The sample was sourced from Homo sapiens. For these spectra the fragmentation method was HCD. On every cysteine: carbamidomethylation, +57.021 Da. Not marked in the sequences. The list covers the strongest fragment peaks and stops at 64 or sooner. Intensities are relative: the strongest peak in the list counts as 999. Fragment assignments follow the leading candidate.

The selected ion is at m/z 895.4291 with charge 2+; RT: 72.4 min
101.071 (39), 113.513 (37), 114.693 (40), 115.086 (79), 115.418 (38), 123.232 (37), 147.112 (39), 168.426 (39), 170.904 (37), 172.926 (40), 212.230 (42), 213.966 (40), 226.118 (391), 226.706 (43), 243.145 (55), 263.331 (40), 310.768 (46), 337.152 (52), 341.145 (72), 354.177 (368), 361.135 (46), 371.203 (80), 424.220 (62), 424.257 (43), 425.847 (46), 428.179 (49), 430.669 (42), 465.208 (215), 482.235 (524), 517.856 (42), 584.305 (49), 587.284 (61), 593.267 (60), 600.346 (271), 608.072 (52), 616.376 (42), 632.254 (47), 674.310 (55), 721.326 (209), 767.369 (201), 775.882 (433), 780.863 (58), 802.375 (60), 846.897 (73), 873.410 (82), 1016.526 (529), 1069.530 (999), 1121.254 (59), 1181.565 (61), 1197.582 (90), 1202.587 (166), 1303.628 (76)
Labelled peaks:
147.11  y1 +K
424.22  y4 +GGY
587.28  y5 +Y
674.31  y6 +S
802.38  y7 +Q
873.41  y8 +A
1069.53  y10 +PV
1197.58  y11 +Q
775.88  y14^2+ +PQQ
337.15  b3 +[Gln->pyro-Glu]-QQP
465.21  b4 +Q
593.27  b5 +Q
721.33  b6 +Q
767.37  y14-NH3^2+
226.12  internal QP
354.18  internal QPQ
482.24  internal QPQQ
101.07  imm(Q)
Assignment: [Gln->pyro-Glu]-QQPQQQPVAQSYGGYK
P(correct): 99%
Precursor mass error: +0.3 ppm; Cleavages seen: 11 of 15; Measured neutral mass: 1788.844 Da; Residues the ladder does not order: Q1-Q2, P7-V8, G13-Y15